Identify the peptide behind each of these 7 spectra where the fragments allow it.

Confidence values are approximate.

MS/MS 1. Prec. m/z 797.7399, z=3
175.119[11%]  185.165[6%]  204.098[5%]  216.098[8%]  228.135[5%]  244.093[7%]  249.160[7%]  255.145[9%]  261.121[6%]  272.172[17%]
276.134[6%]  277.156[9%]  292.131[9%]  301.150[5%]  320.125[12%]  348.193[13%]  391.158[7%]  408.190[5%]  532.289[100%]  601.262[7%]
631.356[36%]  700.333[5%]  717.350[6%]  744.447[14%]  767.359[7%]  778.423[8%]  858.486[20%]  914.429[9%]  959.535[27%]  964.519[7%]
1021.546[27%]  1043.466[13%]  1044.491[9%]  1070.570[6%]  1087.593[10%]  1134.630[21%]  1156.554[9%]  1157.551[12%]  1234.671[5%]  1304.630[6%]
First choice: FDGALNVD[Dehydrated]LTEFQTNLVPYPR
Certainty: 0.45
Other contenders: FDGALNVDLT[Dehydrated]EFQTNLVPYPR - 0.25; FDGALNVDLTE[Dehydrated]FQTNLVPYPR - 0.15
Same sequence; the site is what is uncertain.
Matched peaks, assuming the first: 175.119 -> y1; 216.098 -> internal TN; 228.135 -> internal LN; 244.093 -> internal DGA; 255.145 -> y2-NH3; 272.172 -> y2; 276.134 -> internal FQ; 292.131 -> a3; 320.125 -> b3; 391.158 -> b4; 532.289 -> y4; 601.262 -> b6-NH3; 631.356 -> y5; 700.333 -> b7-NH3; 744.447 -> y6; 858.486 -> y7; 959.535 -> y8; 1070.570 -> y9-NH3; 1087.593 -> y9; 1157.551 -> b11; 1234.671 -> y10; 1304.630 -> b12

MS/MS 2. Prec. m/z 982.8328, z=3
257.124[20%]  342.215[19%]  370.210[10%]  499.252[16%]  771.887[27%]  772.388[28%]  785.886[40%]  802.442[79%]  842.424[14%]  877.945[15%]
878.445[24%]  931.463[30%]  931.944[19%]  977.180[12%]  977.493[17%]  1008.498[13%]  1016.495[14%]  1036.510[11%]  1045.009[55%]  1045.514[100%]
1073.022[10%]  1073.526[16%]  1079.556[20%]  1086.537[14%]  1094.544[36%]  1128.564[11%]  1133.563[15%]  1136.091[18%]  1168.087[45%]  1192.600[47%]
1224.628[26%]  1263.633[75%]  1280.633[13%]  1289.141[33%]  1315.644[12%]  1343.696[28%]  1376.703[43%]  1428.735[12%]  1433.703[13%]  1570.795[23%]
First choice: AAGGIELFVGGIGPDGHIAFNEPGSSLVSR plus a sodium ion in place of a proton (+21.982 Da), site not determined
Certainty: 0.90
Matched peaks: 257.124 -> b4; 342.215 -> a5; 370.210 -> b5; 499.252 -> b6; 785.886 -> b17 2+; 802.442 -> y8; 842.424 -> b18 2+; 877.945 -> b19 2+; 878.445 -> b19 2+ iso1; 1008.498 -> b21 2+; 1016.495 -> y20 2+; 1045.009 -> y21 2+; 1045.514 -> y10; 1073.022 -> b22 2+; 1073.526 -> b22 2+ iso1; 1094.544 -> y22 2+; 1168.087 -> y23 2+; 1192.600 -> y11; 1224.628 -> y24 2+; 1263.633 -> y12; 1280.633 -> y25-NH3 2+; 1289.141 -> y25 2+; 1433.703 -> b16; 1570.795 -> y15

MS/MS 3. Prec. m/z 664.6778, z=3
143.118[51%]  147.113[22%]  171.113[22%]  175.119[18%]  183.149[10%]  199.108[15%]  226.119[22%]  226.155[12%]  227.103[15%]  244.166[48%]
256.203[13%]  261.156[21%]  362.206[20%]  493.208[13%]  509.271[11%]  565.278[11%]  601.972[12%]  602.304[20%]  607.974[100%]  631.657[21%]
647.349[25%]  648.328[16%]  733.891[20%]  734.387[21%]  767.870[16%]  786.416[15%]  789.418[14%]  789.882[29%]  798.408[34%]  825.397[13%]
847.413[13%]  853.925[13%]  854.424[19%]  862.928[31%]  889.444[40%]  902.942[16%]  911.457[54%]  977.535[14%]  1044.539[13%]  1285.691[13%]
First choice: VAPEEHPVLLTEAPLNPK with a calcium ion in place of two protons (+37.947 Da) (unlocalised)
Certainty: 0.40
Other contenders: another sequence or form - 0.60
Matched peaks: 143.118 -> a2; 147.113 -> y1; 171.113 -> b2; 199.108 -> internal PE-CO; 226.155 -> y2-H2O; 227.103 -> internal PE; 244.166 -> y2; 493.208 -> internal PEEH; 607.974 -> y16 3+; 631.657 -> y17 3+; 733.891 -> y13 2+; 734.387 -> y13 2+ iso1; 798.408 -> y14 2+; 853.925 -> y15-H2O 2+; 854.424 -> y15-NH3 2+; 862.928 -> y15 2+; 902.942 -> y16-NH3 2+; 911.457 -> y16 2+

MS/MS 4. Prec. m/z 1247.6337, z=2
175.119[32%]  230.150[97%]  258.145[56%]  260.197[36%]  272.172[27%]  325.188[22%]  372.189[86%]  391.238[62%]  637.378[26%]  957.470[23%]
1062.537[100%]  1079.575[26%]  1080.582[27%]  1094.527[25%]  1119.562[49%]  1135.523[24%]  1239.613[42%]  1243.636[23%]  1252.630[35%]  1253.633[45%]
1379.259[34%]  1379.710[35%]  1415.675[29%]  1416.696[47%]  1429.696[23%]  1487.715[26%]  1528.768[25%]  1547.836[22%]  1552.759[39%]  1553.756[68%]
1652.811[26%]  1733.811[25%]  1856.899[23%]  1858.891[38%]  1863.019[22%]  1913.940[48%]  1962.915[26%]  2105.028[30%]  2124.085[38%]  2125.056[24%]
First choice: [Carbamidomethyl]-SINPLGGFVHYGEVTNDFVMLK
Certainty: 0.30
Other contenders: another sequence or form - 0.70
Matched peaks: 230.150 -> a2; 258.145 -> b2; 260.197 -> y2; 325.188 -> internal INP; 372.189 -> b3; 391.238 -> y3; 637.378 -> y5; 1062.537 -> b10-NH3; 1079.575 -> b10; 1080.582 -> b10 iso1; 1252.630 -> y11; 1253.633 -> y11 iso1; 1415.675 -> y12; 1552.759 -> y13; 1553.756 -> y13 iso1; 2105.028 -> y19-H2O

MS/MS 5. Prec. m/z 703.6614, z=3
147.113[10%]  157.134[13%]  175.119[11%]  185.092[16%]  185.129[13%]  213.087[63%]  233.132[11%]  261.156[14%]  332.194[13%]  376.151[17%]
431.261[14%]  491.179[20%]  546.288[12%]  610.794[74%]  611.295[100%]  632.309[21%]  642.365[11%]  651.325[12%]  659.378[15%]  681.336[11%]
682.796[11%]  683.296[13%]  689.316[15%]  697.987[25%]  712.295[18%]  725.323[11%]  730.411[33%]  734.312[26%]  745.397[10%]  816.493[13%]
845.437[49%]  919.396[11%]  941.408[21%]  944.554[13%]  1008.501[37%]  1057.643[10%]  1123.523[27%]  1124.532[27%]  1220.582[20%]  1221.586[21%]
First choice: KVWLDPNETNEIANANSR with a calcium ion in place of two protons (+37.947 Da); the site is not settled
Certainty: 0.40
Other contenders: another sequence or form - 0.60
Matched peaks: 175.119 -> y1; 632.309 -> y6; 642.365 -> b5; 682.796 -> b11 2+; 683.296 -> b11 2+ iso1; 697.987 -> precursor-NH3 3+; 734.312 -> y13 2+; 745.397 -> y7; 941.408 -> y16 2+

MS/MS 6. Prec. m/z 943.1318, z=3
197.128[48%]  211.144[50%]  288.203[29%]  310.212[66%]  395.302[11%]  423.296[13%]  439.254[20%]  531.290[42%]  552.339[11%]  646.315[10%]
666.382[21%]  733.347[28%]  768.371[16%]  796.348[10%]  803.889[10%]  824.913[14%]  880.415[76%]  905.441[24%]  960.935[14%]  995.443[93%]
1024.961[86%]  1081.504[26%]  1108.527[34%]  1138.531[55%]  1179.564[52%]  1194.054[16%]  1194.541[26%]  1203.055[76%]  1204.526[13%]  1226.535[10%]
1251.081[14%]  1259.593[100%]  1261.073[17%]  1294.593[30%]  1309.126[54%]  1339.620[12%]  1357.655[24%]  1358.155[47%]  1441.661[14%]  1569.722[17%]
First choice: IPVIENLGATLDQFDAIDFSDNEIR and a sodium ion in place of a proton (+21.982 Da), position not fixed by the fragments
Certainty: 0.90
Matched peaks: 197.128 -> internal PV; 211.144 -> b2; 288.203 -> y2; 310.212 -> b3; 395.302 -> a4; 423.296 -> b4; 439.254 -> internal PVIE; 531.290 -> y4; 552.339 -> b5; 646.315 -> y5; 666.382 -> b6; 733.347 -> y6; 880.415 -> y7; 905.441 -> y24 3+; 960.935 -> y16 2+; 995.443 -> y8; 1024.961 -> y18 2+; 1081.504 -> y19 2+; 1108.527 -> y9; 1138.531 -> y20 2+; 1179.564 -> y10; 1194.541 -> y21-NH3 2+; 1203.055 -> y21 2+; 1251.081 -> y22-NH3 2+; 1259.593 -> y22 2+; 1294.593 -> y11; 1309.126 -> y23 2+; 1357.655 -> y24 2+; 1358.155 -> y24 2+ iso1; 1441.661 -> y12; 1569.722 -> y13

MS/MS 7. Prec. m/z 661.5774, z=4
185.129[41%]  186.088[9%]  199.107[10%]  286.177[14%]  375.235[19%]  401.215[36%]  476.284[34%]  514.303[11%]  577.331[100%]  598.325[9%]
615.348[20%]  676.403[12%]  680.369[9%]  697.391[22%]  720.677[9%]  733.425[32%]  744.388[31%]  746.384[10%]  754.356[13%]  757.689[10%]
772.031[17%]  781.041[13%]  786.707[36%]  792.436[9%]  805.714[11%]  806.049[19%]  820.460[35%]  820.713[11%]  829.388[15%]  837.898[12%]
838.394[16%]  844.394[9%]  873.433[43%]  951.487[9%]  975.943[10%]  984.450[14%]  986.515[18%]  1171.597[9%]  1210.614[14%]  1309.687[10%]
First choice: LATPTYGDLNHLVSATMSGVTTSLR and a calcium ion in place of two protons (+37.947 Da), position not fixed by the fragments
Certainty: 0.90
Matched peaks: 185.129 -> b2; 199.107 -> internal TP; 286.177 -> b3; 375.235 -> y3; 476.284 -> y4; 577.331 -> y5; 676.403 -> y6; 720.677 -> y20 3+; 733.425 -> y7; 754.356 -> y21 3+; 786.707 -> y22 3+; 820.460 -> y8; 837.898 -> b16-H2O 2+; 838.394 -> b16-NH3 2+; 951.487 -> y9; 975.943 -> b19-NH3 2+; 984.450 -> b19 2+; 1210.614 -> y12; 1309.687 -> y13

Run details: Origin (species): Homo sapiens. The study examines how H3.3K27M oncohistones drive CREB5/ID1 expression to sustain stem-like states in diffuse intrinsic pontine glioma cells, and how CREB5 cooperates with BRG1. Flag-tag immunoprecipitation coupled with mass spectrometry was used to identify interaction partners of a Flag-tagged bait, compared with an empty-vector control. Sample details: material: anti-Flag immunoprecipitate from whole-cell lysate; extract: Flag affinity pull-down, SDS-PAGE gel bands. Digestion was done with trypsin. Fragmentation was carried out by HCD, with Q Exactive HF as the instrument.